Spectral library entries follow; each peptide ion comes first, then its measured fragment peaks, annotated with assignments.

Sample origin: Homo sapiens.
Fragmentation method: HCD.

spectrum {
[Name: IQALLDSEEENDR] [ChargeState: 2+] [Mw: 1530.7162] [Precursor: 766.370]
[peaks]
• mz: 129.102; ab: 3
• mz: 131.118; ab: 23
• mz: 136.076; ab: 2
• mz: 157.133; ab: 4; assignment: int AL-CO
• mz: 172.108; ab: 2; assignment: int QA-CO
• mz: 175.119; ab: 18; assignment: y1+
• mz: 185.128; ab: 7; assignment: int AL
• mz: 199.180; ab: 3; assignment: int LL-CO
• mz: 200.103; ab: 8; assignment: int QA
• mz: 208.096; ab: 5
• mz: 214.155; ab: 3; assignment: a2+
• mz: 225.123; ab: 18; assignment: b2-NH3+
• mz: 227.176; ab: 3; assignment: int LL
• mz: 230.113; ab: 2
• mz: 242.150; ab: 85; assignment: b2+
• mz: 268.165; ab: 2
• mz: 285.192; ab: 3; assignment: a3+
• mz: 295.176; ab: 4; assignment: b3-H2O+
• mz: 296.159; ab: 8; assignment: b3-NH3+
• mz: 298.212; ab: 6; assignment: int ALL
• mz: 313.025; ab: 2
• mz: 313.186; ab: 100; assignment: b3+
• mz: 341.182; ab: 4
• mz: 355.234; ab: 4
• mz: 381.249; ab: 7
• mz: 398.275; ab: 11; assignment: a4+
• mz: 404.188; ab: 9; assignment: y3+
• mz: 409.244; ab: 6; assignment: b4-NH3+
• mz: 411.299; ab: 2
• mz: 413.239; ab: 2; assignment: int ALLD
• mz: 418.241; ab: 3
• mz: 426.270; ab: 26; assignment: b4+
• mz: 494.333; ab: 3
• mz: 509.991; ab: 7
• mz: 511.363; ab: 3; assignment: a5+
• mz: 533.231; ab: 10; assignment: y4+
• mz: 539.357; ab: 4; assignment: b5+
• mz: 541.298; ab: 3
• mz: 595.322; ab: 3
• mz: 654.382; ab: 2; assignment: b6+
• mz: 662.273; ab: 15; assignment: y5+
• mz: 700.818; ab: 10; assignment: y12-H2O++
• mz: 702.397; ab: 3
• mz: 729.388; ab: 5
• mz: 749.357; ab: 3
• mz: 768.352; ab: 6
• mz: 791.315; ab: 12; assignment: y6+
• mz: 878.347; ab: 57; assignment: y7+
• mz: 880.368; ab: 2
• mz: 944.537; ab: 3
• mz: 975.361; ab: 5; assignment: y8-H2O+
• mz: 993.374; ab: 90; assignment: y8+
• mz: 1029.448; ab: 2
• mz: 1042.564; ab: 3
• mz: 1088.430; ab: 4
• mz: 1089.448; ab: 3
• mz: 1106.458; ab: 83; assignment: y9+
• mz: 1189.649; ab: 3
• mz: 1219.542; ab: 40; assignment: y10+
• mz: 1272.586; ab: 3
• mz: 1273.549; ab: 4; assignment: y11-NH3+
• mz: 1290.580; ab: 98; assignment: y11+
• mz: 1401.611; ab: 5; assignment: y12-NH3+
• mz: 1402.638; ab: 3
}
Estimated probability: 90%

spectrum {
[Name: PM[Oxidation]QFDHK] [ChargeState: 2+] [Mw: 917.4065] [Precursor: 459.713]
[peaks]
• mz: 110.072; ab: 60; assignment: H immonium
• mz: 129.103; ab: 40; assignment: y1-H2O+
• mz: 130.087; ab: 28; assignment: y1-NH3+
• mz: 147.114; ab: 31; assignment: y1+
• mz: 153.103; ab: 36
• mz: 156.078; ab: 24
• mz: 179.082; ab: 9
• mz: 181.098; ab: 37; assignment: b2-CH4SO+
• mz: 212.104; ab: 5
• mz: 217.102; ab: 7; assignment: a2+
• mz: 245.097; ab: 69; assignment: b2+
• mz: 248.152; ab: 8
• mz: 253.094; ab: 9; assignment: int DH
• mz: 266.163; ab: 60; assignment: y2-H2O+
• mz: 276.103; ab: 9; assignment: int M[Oxidation]Q
• mz: 284.173; ab: 100; assignment: y2+
• mz: 309.157; ab: 13; assignment: b3-CH4SO+
• mz: 370.180; ab: 6
• mz: 372.663; ab: 11
• mz: 373.156; ab: 29; assignment: b3+
• mz: 381.190; ab: 9; assignment: y3-H2O+
• mz: 386.660; ab: 11; assignment: b6++
• mz: 391.163; ab: 8; assignment: int QFD
• mz: 395.665; ab: 15
• mz: 399.201; ab: 12; assignment: y3+
• mz: 400.161; ab: 9; assignment: int FDH
• mz: 402.180; ab: 5; assignment: y6-H2O++
• mz: 409.702; ab: 5
• mz: 410.196; ab: 5
• mz: 411.187; ab: 8; assignment: y6++
• mz: 418.708; ab: 30
• mz: 427.714; ab: 46; assignment: p-CH4SO++
• mz: 441.701; ab: 6
• mz: 442.194; ab: 5
• mz: 450.707; ab: 54; assignment: p-H2O++
• mz: 483.200; ab: 10
• mz: 492.230; ab: 5; assignment: a4+
• mz: 510.206; ab: 6
• mz: 511.196; ab: 10
• mz: 520.227; ab: 10; assignment: b4+
• mz: 528.255; ab: 8; assignment: y4-H2O+
• mz: 529.199; ab: 6
• mz: 538.198; ab: 13; assignment: int M[Oxidation]QFD
• mz: 546.273; ab: 17; assignment: y4+
• mz: 571.254; ab: 32; assignment: b5-CH4SO+
• mz: 611.261; ab: 9
• mz: 629.274; ab: 5
• mz: 635.253; ab: 64; assignment: b5+
• mz: 638.307; ab: 10
• mz: 639.294; ab: 19
• mz: 656.318; ab: 31; assignment: y5-H2O+
• mz: 657.307; ab: 31; assignment: y5-NH3+
• mz: 674.329; ab: 30; assignment: y5+
• mz: 680.316; ab: 7
• mz: 693.271; ab: 5
• mz: 708.312; ab: 19; assignment: b6-CH4SO+
• mz: 726.325; ab: 17
• mz: 739.356; ab: 24
• mz: 757.366; ab: 42; assignment: y6-CH4SO+
• mz: 772.308; ab: 13; assignment: b6+
• mz: 785.360; ab: 5
• mz: 790.325; ab: 18
• mz: 803.353; ab: 15; assignment: y6-H2O+
• mz: 821.364; ab: 40; assignment: y6+
}
Estimated probability: 99%